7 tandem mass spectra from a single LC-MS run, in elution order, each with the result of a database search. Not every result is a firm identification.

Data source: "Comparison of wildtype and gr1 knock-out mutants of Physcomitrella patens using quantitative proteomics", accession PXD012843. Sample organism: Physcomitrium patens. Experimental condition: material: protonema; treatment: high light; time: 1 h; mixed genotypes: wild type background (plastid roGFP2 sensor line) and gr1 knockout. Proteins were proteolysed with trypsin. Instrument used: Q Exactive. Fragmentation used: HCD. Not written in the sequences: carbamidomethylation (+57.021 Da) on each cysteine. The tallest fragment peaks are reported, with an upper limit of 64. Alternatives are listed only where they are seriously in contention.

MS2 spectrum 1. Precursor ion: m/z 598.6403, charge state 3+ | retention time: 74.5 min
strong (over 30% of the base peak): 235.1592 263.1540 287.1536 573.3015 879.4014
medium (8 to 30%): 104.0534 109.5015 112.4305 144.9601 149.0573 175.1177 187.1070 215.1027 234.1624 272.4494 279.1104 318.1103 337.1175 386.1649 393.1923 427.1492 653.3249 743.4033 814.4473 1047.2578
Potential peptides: {"AAAEQHEAAVAGLPATER isolated at M+2": 0.90}
Matched peaks: 175.1177 y1, 287.1536 y5++, 573.3015 y5, 743.4033 y7, 814.4473 y8, 879.4014 b9

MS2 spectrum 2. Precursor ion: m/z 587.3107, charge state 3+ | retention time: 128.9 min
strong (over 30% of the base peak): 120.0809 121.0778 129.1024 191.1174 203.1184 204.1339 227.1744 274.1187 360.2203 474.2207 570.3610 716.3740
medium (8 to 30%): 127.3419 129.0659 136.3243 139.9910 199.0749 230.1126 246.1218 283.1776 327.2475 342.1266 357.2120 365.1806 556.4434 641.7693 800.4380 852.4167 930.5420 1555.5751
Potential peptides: {"AGTVNIDFEKDPIGVGK": 0.90}
Matched peaks: 120.0809 imm(F), 129.0659 b2, 129.1024 y1-H2O, 204.1339 y2, 230.1126 b3, 360.2203 y4, 570.3610 y6, 716.3740 y13++

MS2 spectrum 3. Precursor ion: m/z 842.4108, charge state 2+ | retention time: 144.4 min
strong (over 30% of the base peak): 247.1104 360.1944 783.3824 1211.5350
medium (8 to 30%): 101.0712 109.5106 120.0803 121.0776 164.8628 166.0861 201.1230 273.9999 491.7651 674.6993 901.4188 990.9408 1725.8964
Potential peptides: {"VM[+15.9949]LLPESDPNATHIM": 0.90}
Matched peaks: 247.1104 b2, 360.1944 b3, 783.3824 y7, 1211.5350 y11

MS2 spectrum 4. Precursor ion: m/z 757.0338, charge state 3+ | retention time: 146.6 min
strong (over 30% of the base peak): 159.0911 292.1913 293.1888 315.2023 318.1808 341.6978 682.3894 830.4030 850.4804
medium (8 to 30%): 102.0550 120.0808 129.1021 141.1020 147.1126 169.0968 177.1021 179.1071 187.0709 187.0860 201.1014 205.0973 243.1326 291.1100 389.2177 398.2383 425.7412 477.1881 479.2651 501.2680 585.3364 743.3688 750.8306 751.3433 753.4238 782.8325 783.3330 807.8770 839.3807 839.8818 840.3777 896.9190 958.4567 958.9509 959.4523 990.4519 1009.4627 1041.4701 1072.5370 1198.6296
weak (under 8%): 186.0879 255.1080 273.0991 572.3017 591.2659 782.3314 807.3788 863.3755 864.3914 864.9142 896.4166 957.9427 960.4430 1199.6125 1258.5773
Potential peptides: {"GFIAYDCTFANSAPAPPGGAVGK isolated at M+1": 0.90}
Matched peaks: 120.0808 imm(F), 129.1021 y1-H2O, 147.1126 y1, 177.1021 a2, 186.0879 internal GGA, 187.0860 b2-H2O, 205.0973 b2, 318.1808 b3, 341.6978 y8++, 389.2177 b4, 425.7412 y10++, 585.3364 y7, 682.3894 y8, 753.4238 y9, 850.4804 y10

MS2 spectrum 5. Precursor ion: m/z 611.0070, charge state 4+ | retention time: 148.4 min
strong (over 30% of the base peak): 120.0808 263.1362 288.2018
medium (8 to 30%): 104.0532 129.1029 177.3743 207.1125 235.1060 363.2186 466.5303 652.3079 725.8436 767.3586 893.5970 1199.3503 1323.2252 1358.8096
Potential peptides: {"NEHM[+15.9949]SEDMFCDEFHLVDLR isolated at M+1": 0.35, "NEHMSEDM[+15.9949]FCDEFHLVDLR isolated at M+1": 0.20}
Matched peaks for the first candidate: 104.0532 imm(M), 120.0808 imm(F), 288.2018 y2, 652.3079 y10++, 725.8436 y11++

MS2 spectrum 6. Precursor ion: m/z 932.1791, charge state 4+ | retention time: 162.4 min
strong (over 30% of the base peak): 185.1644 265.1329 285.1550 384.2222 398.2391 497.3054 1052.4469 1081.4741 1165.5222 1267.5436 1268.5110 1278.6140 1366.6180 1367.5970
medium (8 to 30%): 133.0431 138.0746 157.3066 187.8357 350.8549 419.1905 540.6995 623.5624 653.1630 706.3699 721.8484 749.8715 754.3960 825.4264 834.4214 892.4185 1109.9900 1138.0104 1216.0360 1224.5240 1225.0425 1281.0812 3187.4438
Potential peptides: {"IVDHYTYCILGDGCNM[+15.9949]EGISNEAASLAGHWGLGK isolated at M+1": 0.30, "IVDHYTYCILGDGCN[+0.9840]M[+15.9949]EGISNEAASLAGHWGLGK": 0.20, "IVDHYTYCILGDGCNM[+15.9949]EGISN[+0.9840]EAASLAGHWGLGK": 0.10}
Matched peaks for the first candidate: 133.0431 imm(C(cam)), 185.1644 a2, 754.3960 y7, 825.4264 y8, 834.4214 y17++, 892.4185 b7, 1052.4469 b8, 1138.0104 y22++, 1165.5222 b9, 1278.6140 b10

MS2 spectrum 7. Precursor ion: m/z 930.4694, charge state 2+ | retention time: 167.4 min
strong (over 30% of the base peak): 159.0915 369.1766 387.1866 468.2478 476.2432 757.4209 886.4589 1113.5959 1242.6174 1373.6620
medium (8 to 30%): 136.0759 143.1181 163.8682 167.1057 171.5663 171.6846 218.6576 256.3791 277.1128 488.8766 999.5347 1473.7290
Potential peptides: {"DGLTVMENIEPALAETR isolated at M+1": 0.99}
Matched peaks: 369.1766 b4-H2O, 387.1866 b4, 468.2478 b5-H2O, 476.2432 y4, 757.4209 y7, 886.4589 y8, 999.5347 y9, 1113.5959 y10, 1242.6174 y11, 1373.6620 y12